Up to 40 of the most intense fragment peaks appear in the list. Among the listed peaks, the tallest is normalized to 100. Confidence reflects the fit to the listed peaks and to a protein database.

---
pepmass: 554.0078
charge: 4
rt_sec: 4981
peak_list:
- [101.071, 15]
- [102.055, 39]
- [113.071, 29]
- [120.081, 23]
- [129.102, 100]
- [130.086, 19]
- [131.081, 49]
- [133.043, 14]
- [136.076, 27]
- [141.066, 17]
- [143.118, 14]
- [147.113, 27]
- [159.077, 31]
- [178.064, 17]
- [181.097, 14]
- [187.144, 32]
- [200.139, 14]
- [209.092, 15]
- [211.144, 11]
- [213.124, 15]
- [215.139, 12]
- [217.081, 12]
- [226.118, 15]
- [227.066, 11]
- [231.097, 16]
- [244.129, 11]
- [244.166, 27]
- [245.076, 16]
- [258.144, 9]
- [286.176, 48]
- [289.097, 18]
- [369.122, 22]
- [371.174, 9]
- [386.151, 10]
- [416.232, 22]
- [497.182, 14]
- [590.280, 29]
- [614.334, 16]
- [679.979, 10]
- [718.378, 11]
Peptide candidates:
- GTEDELDKYSEDLKDAQEK (90%)
Mods: none
Chemical formula: C92H145N23O40
Calculated monoisotopic mass: 2212.0019 Da
Precursor mass error: +0.1 ppm
Bond coverage: 5 of 18
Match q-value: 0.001
Residues the ladder does not order: G1-T2, E3-D12, D15-E18
Fragment annotation:
147.113: y1
590.280: y5
718.378: y6
416.232: y7(2+)
159.077: b2
129.102: y1-H2O
130.086: y1-NH3
258.144: y2-H2O
141.066: b2-H2O
131.081: a2
101.071: Imm-Q
102.055: Imm-E
136.076: Imm-Y

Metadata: The sample was obtained from Homo sapiens. Recorded for this sample: material: skin stratum corneum (tape strip); clinical group: actinic keratosis lesion. Digestion enzyme: trypsin. MS/MS on Q Exactive, fragmentation by HCD.